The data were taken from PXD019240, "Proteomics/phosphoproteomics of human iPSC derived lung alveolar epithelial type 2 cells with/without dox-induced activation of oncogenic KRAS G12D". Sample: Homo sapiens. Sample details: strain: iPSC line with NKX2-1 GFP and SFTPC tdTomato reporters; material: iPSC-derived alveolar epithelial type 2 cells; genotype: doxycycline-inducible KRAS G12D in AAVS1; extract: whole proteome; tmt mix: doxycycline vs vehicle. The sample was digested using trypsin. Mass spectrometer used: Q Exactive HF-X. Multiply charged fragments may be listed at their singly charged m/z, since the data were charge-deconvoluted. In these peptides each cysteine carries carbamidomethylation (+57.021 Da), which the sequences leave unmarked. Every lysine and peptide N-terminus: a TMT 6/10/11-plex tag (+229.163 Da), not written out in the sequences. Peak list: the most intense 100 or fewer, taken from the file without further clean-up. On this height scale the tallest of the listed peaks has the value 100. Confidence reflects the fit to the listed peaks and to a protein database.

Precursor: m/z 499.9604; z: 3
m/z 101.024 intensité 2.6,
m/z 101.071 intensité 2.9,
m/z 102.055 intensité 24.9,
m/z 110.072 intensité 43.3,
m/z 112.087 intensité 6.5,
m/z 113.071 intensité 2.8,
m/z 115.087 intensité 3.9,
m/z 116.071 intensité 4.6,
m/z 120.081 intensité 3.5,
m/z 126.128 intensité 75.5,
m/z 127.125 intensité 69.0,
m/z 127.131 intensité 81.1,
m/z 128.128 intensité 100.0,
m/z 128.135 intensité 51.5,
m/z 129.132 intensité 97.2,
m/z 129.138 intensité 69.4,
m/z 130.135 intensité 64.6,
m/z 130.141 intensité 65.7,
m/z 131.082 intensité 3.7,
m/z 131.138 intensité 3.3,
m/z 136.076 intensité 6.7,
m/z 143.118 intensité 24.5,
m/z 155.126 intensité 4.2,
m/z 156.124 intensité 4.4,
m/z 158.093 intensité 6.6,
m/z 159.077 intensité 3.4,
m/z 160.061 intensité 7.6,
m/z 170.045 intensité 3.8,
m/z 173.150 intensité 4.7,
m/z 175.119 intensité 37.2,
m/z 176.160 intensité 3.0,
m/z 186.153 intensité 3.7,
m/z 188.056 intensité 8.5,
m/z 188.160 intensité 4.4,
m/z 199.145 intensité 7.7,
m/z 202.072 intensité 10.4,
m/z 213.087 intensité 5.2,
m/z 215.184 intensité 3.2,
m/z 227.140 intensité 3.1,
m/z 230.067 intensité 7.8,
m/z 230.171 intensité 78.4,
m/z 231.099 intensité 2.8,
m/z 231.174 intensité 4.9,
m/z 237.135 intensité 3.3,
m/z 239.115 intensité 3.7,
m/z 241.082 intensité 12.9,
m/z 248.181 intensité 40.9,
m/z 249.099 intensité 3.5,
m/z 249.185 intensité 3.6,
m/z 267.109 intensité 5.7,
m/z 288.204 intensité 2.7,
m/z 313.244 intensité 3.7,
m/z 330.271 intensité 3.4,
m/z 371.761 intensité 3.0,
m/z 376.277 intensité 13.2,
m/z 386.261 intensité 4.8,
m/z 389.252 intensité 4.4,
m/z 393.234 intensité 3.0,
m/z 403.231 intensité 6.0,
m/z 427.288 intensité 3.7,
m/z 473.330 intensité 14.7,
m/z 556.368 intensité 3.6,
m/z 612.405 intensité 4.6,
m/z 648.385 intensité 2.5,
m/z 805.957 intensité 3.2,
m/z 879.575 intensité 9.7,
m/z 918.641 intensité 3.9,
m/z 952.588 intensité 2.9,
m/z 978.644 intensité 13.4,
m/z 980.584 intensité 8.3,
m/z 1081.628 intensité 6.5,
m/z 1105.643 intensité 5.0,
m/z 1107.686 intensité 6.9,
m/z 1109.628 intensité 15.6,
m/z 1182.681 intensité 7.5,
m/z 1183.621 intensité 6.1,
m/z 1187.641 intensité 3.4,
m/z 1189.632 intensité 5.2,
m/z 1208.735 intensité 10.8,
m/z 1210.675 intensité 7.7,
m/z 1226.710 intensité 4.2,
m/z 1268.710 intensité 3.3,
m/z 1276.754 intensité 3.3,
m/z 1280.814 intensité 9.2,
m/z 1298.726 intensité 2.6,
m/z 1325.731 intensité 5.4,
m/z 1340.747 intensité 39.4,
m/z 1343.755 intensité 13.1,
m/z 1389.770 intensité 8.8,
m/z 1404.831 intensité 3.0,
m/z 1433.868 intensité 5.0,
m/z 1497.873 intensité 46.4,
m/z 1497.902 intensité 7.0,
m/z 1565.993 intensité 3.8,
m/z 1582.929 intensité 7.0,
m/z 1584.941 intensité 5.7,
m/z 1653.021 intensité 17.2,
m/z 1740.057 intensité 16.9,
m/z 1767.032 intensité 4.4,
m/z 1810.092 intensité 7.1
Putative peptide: YTEKETLR
Certainty: probable
Mods: only the fixed ones
Mass error: -0.7 ppm
Matched intensity: 64%
Bond coverage: 5 of 7
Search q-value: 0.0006
Organism: Homo sapiens
Precursor neutral mass: 1496.859 Da
Residues the ladder does not order: T2-K4
Peak identities: 175.12 (y1); 288.20 (y2); 389.25 (y3); 1105.64 (y7); 393.23 (b1); 980.58 (b4); 1109.63 (b5); 1210.68 (b6); 158.09 (y1-NH3); 952.59 (a4); 1081.63 (a5); 1182.68 (a6); 1497.87 (p); 102.06 (E immonium); 112.09 (R-NH3 immonium); 136.08 (Y immonium); 230.17 (whole tag); 126.13 (reporter); 127.13 (reporter); 127.13 (reporter); 128.13 (reporter); 128.14 (reporter); 129.13 (reporter); 129.14 (reporter); 130.14 (reporter); 130.14 (reporter); 131.14 (reporter); 231.17 (whole tag isotope)